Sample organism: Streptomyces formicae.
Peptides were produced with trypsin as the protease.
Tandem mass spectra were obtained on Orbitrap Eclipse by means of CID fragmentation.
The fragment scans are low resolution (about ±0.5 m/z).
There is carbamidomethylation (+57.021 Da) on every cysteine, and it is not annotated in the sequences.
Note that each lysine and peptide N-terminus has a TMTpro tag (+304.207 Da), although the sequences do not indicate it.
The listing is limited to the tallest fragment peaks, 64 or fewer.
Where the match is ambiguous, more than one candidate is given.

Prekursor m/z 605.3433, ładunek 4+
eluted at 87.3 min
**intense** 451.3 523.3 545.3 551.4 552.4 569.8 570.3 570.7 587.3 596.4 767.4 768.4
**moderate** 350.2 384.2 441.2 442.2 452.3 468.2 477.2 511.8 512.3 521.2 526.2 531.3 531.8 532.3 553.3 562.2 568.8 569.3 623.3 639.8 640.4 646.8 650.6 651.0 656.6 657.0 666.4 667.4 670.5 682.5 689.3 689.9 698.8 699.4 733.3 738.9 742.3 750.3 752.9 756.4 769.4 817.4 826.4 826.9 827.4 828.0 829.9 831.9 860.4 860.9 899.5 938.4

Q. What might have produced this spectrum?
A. FTLTPASGGAAVVDAGFTK - 99%

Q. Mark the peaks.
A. 451.3 (y1+), 552.4 (y2+), 568.8 (b9++), 639.8 (b11++), 666.4 (b3+), 667.4 (b3+ M+1), 670.5 (y11++), 698.8 (y12++), 699.4 (y3+), 738.9 (b13++), 742.3 (y13++), 756.4 (y4+), 767.4 (b4+), 768.4 (b4+ M+1), 826.4 (y15++), 831.9 (b15++), 860.4 (b16++)

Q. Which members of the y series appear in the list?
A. y1, y2, y3, y4, y11, y12, y13 and y15.

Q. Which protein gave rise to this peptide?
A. MucB/RseB N-terminal domain-containing protein (KY5_4729, A0A291QE18), residues 263 to 281.